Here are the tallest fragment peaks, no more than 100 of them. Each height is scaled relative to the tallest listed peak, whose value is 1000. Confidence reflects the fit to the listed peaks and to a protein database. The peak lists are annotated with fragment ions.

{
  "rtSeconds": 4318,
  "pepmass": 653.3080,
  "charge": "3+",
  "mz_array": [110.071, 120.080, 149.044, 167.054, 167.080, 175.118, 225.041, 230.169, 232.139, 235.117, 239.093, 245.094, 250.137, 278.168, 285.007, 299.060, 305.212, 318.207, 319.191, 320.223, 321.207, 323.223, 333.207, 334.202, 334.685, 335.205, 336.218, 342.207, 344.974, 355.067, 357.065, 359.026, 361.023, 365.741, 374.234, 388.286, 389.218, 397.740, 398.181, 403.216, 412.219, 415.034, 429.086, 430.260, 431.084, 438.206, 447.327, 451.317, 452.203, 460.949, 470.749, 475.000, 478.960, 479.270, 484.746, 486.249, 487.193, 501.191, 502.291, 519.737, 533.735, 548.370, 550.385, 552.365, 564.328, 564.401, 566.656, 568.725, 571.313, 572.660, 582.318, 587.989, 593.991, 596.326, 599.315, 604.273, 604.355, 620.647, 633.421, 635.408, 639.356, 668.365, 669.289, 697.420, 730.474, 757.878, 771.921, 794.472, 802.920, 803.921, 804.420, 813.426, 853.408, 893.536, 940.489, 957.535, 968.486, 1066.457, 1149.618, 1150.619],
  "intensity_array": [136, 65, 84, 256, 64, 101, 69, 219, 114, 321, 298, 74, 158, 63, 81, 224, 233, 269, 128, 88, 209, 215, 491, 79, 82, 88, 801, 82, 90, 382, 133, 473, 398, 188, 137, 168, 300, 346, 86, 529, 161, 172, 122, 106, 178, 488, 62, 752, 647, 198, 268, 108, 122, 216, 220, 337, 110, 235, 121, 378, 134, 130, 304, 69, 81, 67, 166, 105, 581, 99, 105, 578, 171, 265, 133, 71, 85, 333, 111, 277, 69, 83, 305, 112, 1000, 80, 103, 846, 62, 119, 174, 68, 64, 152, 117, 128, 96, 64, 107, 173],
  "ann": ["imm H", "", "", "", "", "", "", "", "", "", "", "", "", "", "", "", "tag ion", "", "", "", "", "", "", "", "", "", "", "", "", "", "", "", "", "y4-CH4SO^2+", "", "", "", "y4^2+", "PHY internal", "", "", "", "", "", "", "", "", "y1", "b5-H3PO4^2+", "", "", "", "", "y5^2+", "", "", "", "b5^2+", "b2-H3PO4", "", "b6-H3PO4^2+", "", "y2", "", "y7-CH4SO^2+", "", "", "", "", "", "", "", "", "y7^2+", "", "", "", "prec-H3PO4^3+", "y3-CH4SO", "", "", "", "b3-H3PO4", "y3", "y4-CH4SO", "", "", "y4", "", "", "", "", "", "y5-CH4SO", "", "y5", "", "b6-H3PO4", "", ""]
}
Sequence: [TMTpro]-S[Phospho]QS[Phospho]PHYPM[Oxidation]VK[TMTpro]
ID confidence: very high, 98%
Formula: C68[13C]14H132N16[15N]4O28P2S
Theoretical neutral mass: 1956.9067 Da
Matched intensity: 32%
Cleavages seen: 6 of 9
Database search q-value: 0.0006
Measured neutral mass: 1956.902 Da

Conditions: TMT-labelled peptides enriched for phosphopeptides (pS/pT/pY), fractionated, analysed by LC-MS with a 180 min gradient. Recorded for this sample: fraction: 6. Proteolysis was carried out with trypsin. Peptide fragmentation: HCD.